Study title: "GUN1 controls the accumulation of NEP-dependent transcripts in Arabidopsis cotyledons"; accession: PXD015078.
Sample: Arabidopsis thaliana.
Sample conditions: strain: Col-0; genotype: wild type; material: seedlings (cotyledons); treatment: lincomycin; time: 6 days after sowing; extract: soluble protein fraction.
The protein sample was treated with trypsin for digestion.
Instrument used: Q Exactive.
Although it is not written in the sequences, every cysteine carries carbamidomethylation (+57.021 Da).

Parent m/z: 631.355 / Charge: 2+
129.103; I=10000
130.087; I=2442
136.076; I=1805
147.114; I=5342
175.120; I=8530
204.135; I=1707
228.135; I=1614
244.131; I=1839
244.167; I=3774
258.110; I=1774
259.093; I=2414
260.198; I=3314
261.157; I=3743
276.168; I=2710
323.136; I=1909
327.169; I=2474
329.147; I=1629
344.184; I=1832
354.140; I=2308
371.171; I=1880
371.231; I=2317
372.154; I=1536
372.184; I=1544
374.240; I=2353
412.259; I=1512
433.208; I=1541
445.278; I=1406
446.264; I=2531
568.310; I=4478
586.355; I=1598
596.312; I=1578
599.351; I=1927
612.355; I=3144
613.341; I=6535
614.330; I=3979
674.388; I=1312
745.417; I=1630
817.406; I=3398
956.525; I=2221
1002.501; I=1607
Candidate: KIM[+15.9949]QAAAASNLK
Assignment confidence: highly likely, 90%
Molecular formula: C53H96N16O17S
Theoretical neutral mass: 1260.6860 Da
Explained intensity: 29%
Observed mass: 1260.695 Da
Fragment matches:
129.103; I=10000 y1-H2O
130.087; I=2442 y1-NH3
136.076; I=1805 unassigned
147.114; I=5342 y1
175.120; I=8530 unassigned
204.135; I=1707 unassigned
228.135; I=1614 unassigned
244.131; I=1839 unassigned
244.167; I=3774 unassigned
258.110; I=1774 unassigned
259.093; I=2414 unassigned
260.198; I=3314 y2
261.157; I=3743 unassigned
276.168; I=2710 unassigned
323.136; I=1909 unassigned
327.169; I=2474 unassigned
329.147; I=1629 unassigned
344.184; I=1832 unassigned
354.140; I=2308 unassigned
371.171; I=1880 unassigned
371.231; I=2317 unassigned
372.154; I=1536 unassigned
372.184; I=1544 unassigned
374.240; I=2353 y3
412.259; I=1512 unassigned
433.208; I=1541 unassigned
445.278; I=1406 unassigned
446.264; I=2531 unassigned
568.310; I=4478 unassigned
586.355; I=1598 unassigned
596.312; I=1578 unassigned
599.351; I=1927 parent-CH4SO 2+
612.355; I=3144 unassigned
613.341; I=6535 unassigned
614.330; I=3979 unassigned
674.388; I=1312 y7
745.417; I=1630 y8
817.406; I=3398 unassigned
956.525; I=2221 y10-CH4SO
1002.501; I=1607 b10